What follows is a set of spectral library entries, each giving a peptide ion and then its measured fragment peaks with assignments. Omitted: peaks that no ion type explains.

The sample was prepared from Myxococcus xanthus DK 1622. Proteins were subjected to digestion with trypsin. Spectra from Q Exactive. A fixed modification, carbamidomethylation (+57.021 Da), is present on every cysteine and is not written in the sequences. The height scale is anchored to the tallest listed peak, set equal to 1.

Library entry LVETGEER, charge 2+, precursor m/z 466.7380
72.082 <0.44> [imm. V]
74.061 <0.03> [imm. T]
84.045 <0.03> [imm. E-H2O]
86.097 <0.96> [imm. L/I]
102.055 <0.08> [imm. E]
112.087 <0.01> [imm. R-NH3]
158.092 <0.02> [y(1)-NH3]
159.077 <0.03> [int(TG)]
175.119 <0.16> [y(1)]
185.165 <1.00> [a(2)]
187.072 <0.03> [int(GE)]
201.123 <0.04> [int(VE-CO)]
211.108 <0.02> [int(VE-H2O)]
213.160 <0.29> [b(2)]
229.117 <0.04> [int(VE)]
287.136 <0.02> [y(2)-NH3]
304.161 <0.14> [y(2)]
342.202 <0.02> [b(3)]
490.224 <0.09> [y(4)]
591.272 <0.24> [y(5)]
702.305 <0.12> [y(6)-H2O]
720.315 <0.62> [y(6)]
819.384 <0.10> [y(7)]
ID confidence: 99%